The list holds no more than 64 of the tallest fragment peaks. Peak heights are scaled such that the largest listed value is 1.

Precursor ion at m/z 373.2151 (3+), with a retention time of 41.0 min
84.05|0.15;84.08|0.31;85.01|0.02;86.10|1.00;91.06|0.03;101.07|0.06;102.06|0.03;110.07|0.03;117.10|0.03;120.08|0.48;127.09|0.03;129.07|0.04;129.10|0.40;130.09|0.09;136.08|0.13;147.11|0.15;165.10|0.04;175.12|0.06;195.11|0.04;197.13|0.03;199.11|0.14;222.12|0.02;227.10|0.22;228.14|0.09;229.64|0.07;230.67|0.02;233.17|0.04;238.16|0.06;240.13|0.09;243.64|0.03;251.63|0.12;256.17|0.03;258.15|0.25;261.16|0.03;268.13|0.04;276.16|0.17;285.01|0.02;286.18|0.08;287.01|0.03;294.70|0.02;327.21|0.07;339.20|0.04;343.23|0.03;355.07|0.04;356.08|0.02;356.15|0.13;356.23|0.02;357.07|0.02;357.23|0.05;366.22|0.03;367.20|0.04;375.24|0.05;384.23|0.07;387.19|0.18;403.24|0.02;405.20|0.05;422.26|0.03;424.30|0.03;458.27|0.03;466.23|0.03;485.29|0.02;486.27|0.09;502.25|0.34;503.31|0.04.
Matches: {"FKVQIPEEK": "very strong"}
Mods: none
Monoisotopic mass: 1116.6179 Da
Error: +5.0 ppm
Intensity explained: 73%
Bonds covered: 5 of 8
Order not fixed by the main ion series: F1-V3, Q4-I5
Annotation: {"86.10": "immonium L/I", "120.08": "immonium F", "129.10": "y1-H2O+", "502.25": "y4+", "84.08": "immonium K-NH3", "258.15": "y2-H2O+", "227.10": "internal PE", "276.16": "y2+", "84.05": "immonium E-H2O", "147.11": "y1+", "199.11": "internal PE-CO", "356.15": "internal PEE", "251.63": "y4++", "130.09": "y1-NH3+", "228.14": "internal VQ", "486.27": "b4-NH3+", "101.07": "immonium Q", "405.20": "y3+", "357.23": "b3-H2O+", "375.24": "b3+", "339.20": "internal QIP", "243.64": "b4-NH3++", "102.06": "immonium E", "485.29": "b4-H2O+", "356.23": "internal KVQ"}

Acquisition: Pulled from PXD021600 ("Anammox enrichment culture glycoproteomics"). The study's record names Candidatus Kuenenia stuttgartensis and Candidatus Brocadia sapporoensis. Sample details: material: enrichment culture biomass. Cleaved with trypsin. Spectra were acquired by HCD fragmentation; the instrument was Q Exactive.